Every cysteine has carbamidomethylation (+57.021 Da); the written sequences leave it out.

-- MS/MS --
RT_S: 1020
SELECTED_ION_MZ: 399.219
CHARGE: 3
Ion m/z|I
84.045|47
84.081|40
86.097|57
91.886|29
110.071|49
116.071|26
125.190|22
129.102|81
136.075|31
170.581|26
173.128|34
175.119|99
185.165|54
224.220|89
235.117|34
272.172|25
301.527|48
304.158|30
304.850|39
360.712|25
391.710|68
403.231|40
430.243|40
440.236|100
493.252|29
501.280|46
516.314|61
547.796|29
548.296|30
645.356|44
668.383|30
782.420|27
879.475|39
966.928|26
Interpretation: TSKPHEIVER - high
PTMs: none | Chemical formula: C51H86N16O17 | Calculated monoisotopic mass: 1194.6357 Da | Share of listed intensity explained: 53% | Bonds covered: 8 of 9 | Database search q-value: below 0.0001 | Source protein: Metallopeptidase TldD-related protein (OGH68_07900, A0ABY6I3R9) | Species: Streptomyces peucetius | Stretches of unproven order: S2-K3
Fragment annotation: 175.12: y1 +R, 304.16: y2 +E, 403.23: y3 +V, 516.31: y4 +I, 645.36: y5 +E, 782.42: y6 +H, 391.71: y6++, 879.48: y7 +P, 440.24: y7++, 547.80: y9++ +SK, 235.12: internal PH, 84.05: imm E-H2O, 84.08: imm K-NH3, 86.10: imm L/I, 110.07: imm H, 548.30: y9++ isotope

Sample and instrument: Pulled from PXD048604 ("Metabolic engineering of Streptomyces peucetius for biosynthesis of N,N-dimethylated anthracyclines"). The sample originates from Streptomyces peucetius subsp. caesius. Protease for the digest: trypsin. MS/MS on Q Exactive HF, fragmentation by HCD.